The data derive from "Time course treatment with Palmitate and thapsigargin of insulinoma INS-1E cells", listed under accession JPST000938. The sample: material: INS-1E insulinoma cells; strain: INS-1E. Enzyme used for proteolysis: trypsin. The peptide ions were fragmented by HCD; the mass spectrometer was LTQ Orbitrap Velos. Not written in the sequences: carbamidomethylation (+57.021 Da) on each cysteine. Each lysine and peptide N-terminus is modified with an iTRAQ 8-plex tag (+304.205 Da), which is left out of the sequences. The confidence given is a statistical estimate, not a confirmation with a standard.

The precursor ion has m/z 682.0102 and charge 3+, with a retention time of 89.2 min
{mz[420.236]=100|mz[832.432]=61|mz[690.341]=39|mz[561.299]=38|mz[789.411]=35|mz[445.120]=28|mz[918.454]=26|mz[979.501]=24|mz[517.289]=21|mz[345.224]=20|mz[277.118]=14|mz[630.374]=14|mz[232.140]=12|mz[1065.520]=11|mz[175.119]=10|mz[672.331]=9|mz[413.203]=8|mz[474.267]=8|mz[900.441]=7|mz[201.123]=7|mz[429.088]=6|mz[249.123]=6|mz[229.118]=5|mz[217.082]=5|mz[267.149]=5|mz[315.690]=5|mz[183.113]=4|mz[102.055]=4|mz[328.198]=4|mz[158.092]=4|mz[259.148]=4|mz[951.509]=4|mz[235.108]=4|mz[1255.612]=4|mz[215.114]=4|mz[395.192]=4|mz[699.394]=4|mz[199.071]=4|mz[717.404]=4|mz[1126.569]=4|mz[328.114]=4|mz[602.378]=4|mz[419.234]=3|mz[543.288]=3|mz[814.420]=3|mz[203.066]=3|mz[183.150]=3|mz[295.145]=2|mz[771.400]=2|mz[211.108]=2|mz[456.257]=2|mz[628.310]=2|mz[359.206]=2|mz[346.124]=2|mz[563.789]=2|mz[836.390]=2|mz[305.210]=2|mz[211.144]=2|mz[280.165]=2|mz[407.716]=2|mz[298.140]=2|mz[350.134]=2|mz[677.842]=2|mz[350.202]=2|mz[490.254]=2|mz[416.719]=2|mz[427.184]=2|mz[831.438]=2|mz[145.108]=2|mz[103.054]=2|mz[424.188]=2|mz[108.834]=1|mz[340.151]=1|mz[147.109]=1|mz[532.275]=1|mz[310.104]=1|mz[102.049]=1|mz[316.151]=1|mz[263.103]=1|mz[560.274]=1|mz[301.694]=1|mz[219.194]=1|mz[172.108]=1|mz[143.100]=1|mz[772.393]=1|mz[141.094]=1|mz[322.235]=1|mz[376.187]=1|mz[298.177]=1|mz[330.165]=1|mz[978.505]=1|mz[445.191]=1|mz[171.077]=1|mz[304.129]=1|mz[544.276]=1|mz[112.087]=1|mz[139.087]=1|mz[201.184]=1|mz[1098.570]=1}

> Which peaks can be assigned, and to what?
175.12 = y1 +R | 232.14 = y2 +G | 345.22 = y3 +L | 474.27 = y4 +E | 561.30 = y5 +S | 690.34 = y6 +E | 789.41 = y7 +V | 918.45 = y8 +E | 1065.52 = y9 +F | 420.24 = b1 +D | 517.29 = b2 +P | 630.37 = b3 +L | 717.40 = b4 +S | 832.43 = b5 +D | 979.50 = b6 +F | 1126.57 = b7 +F | 1255.61 = b8 +E | 158.09 = y1-NH3 | 215.11 = y2-NH3 | 328.20 = y3-NH3 | 456.26 = y4-H2O | 543.29 = y5-H2O | 544.28 = y5-NH3 | 672.33 = y6-H2O | 771.40 = y7-H2O | 900.44 = y8-H2O | 699.39 = b4-H2O | 814.42 = b5-H2O | 602.38 = a3 | 951.51 = a6 | 1098.57 = a7 | 183.11 = int. LS-H2O | 183.15 = int. PL-CO | 199.07 = int. ES-H2O | 201.12 = int. LS | 203.07 = int. SD | 211.11 = int. EV-H2O | 211.14 = int. PL | 217.08 = int. ES | 229.12 = int. EV | 235.11 = int. DF-CO | 249.12 = int. FE-CO | 263.10 = int. DF | 267.15 = int. FF-CO | 277.12 = int. FE | 280.17 = int. PLS-H2O | 295.15 = int. FF | 298.14 = int. LSD-H2O | 298.18 = int. PLS | 316.15 = int. LSD | 328.11 = int. ESE-H2O | 330.17 = int. SEL | 346.12 = int. ESE | 350.13 = int. SDF | 376.19 = int. FEV | 413.20 = int. PLSD | 424.19 = int. FFE | 445.19 = int. EVES | 560.27 = int. PLSDF | 102.06 = imm E | 112.09 = imm R-NH3 | 305.21 = whole tag | 772.39 = y7-H2O iso1

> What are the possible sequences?
DPLSDFFEVESELGR
Conf.: 99%
Other possibilities: none close

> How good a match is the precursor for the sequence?
Error -0.8 ppm vs. calculated m/z 682.0107.

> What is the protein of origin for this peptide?
Calcium/calmodulin-dependent protein kinase type IV (Camk4, P13234, Rattus norvegicus), residues 36 to 50 (not unique: other genes encoding it, 1).